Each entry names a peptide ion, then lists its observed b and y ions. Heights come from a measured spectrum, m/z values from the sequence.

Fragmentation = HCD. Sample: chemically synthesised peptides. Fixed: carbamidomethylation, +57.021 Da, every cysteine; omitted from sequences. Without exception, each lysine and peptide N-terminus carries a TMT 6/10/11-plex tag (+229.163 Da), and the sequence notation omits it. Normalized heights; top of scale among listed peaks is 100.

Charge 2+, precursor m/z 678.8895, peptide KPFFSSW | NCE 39
205.097	32	y1
292.129	35	y2
379.161	5	y3
489.812	70	b4^2
526.230	12	y4
533.328	80	b5^2
576.845	50	b6^2
587.428	100	b1
673.298	2	y5
684.481	3	b2
770.351	38	y6
831.549	10	b3
978.618	8	b4
1065.650	5	b5
1152.682	3	b6

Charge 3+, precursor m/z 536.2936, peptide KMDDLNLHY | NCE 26
182.081	1	y1
319.140	12	y2
417.251	4	b3^2
474.765	10	b4^2
531.307	7	b5^2
588.328	56	b6^2
644.870	100	b7^2
659.351	2	y5
713.400	4	b8^2
774.378	1	y6
1175.649	2	b6

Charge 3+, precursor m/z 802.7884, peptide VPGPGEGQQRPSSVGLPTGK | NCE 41
316.202	6	y4^2
329.239	100	b1
376.276	13	y1
426.291	2	b2
433.297	22	y2
483.313	7	b3
534.345	12	y3
618.338	2	b10^2
631.398	67	y4
637.387	2	b5
664.398	1	y11^2
710.381	2	b12^2
728.428	1	y12^2
744.482	4	y5
766.430	3	b6
801.503	10	y6
820.968	10	y14^2
823.451	2	b7
831.942	2	b15^2
885.489	1	y15^2
900.572	3	y7
914.000	2	y16^2
951.510	2	b8
962.526	8	y17^2
987.604	2	y8
991.037	7	y18^2
1039.563	40	y19^2
1079.568	1	b9
1171.688	8	y10
1419.754	6	b12
1924.045	1	y17

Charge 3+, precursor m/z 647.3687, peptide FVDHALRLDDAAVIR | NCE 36
175.119	50	y1
288.203	4	y2
364.700	34	b4^2
377.239	13	b1
387.271	3	y3
400.219	17	b5^2
456.761	3	b6^2
458.309	3	y4
476.307	7	b2
514.796	3	y9^2
529.346	52	y5
534.811	7	b7^2
571.338	2	y10^2
591.334	93	b3
606.857	3	y11^2
644.373	22	y6
648.867	16	b9^2
675.386	100	y12^2
706.380	39	b10^2
728.393	7	b4
732.900	3	y13^2
741.899	19	b11^2
759.400	10	y7
777.417	34	b12^2
782.434	5	y14^2
799.430	5	b5
826.952	16	b13^2
872.484	15	y8
883.494	8	b14^2
912.514	1	b6

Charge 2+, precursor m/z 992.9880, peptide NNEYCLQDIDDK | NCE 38
344.213	29	b1
376.276	100	y1
458.256	21	b2
491.303	58	y2
587.299	49	b3
606.330	21	y3
719.414	27	y4
750.362	22	b4
834.441	14	y5
910.393	26	b5
962.499	9	y6
1023.477	11	b6
1075.583	5	y7
1151.535	7	b7
1235.614	6	y8
1266.562	16	b8
1379.646	2	b9
1398.677	3	y9
1494.673	4	b10
1609.700	3	b11

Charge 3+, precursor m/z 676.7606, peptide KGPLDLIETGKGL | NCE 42
294.218	2	b1^2
322.728	4	b2^2
371.255	1	b3^2
427.797	4	b4^2
485.310	100	b5^2
541.852	19	b6^2
546.381	3	y3
587.428	4	b1
598.394	6	b7^2
603.403	10	y4
644.450	2	b2
662.916	5	b8^2
704.450	12	y5
833.493	13	y6
946.577	5	y7
969.613	7	b5
1059.661	4	y8
1082.697	2	b6
1174.688	1	y9

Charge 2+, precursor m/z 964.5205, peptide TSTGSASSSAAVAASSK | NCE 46
331.218	100	b1
376.276	63	y1
418.250	70	b2
463.308	45	y2
519.298	49	b3
550.340	48	y3
576.319	52	b4
621.377	36	y4
663.351	78	b5
692.414	45	y5
734.388	60	b6
791.482	14	y6
821.420	45	b7
908.452	31	b8
995.484	54	b9
1066.521	50	b10
1137.558	38	b11
1236.627	14	b12

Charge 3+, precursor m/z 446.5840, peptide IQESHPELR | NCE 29
175.119	5	y1
257.653	23	y4^2
288.203	23	y2
326.182	8	y5^2
343.254	5	b1
369.698	14	y6^2
412.727	19	b5^2
417.246	5	y3
471.313	8	b2
498.249	1	y8^2
514.298	100	y4
525.775	9	b7^2
582.317	2	b8^2
600.355	23	b3
651.357	5	y5
687.387	36	b4
738.389	1	y6
824.446	5	b5

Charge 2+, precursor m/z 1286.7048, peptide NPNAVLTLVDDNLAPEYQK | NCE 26
344.213	40	b1
376.276	26	y1
441.266	2	b2
504.334	12	y2
555.309	7	b3
626.346	16	b4
667.398	17	y3
725.414	37	b5
838.498	28	b6
893.493	100	y5
939.546	19	b7
964.530	27	y6
1052.630	18	b8
1077.614	5	y7
1115.102	9	y18^2
1151.699	19	b9
1191.657	25	y8
1266.725	19	b10
1306.684	16	y9
1381.752	13	b11
1421.711	12	y10
1520.779	7	y11
1608.879	5	b13
1633.864	3	y12
1679.917	11	b14
1734.911	3	y13
1847.995	2	y14

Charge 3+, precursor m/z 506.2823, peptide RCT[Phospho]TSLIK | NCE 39
193.639	12	b1^2
245.184	3	y2^2
273.655	12	b2^2
364.162	7	b3^2
376.276	100	y1
386.271	8	b1
458.201	2	b5^2
489.360	86	y2
602.444	29	y3
689.476	23	y4
790.524	18	y5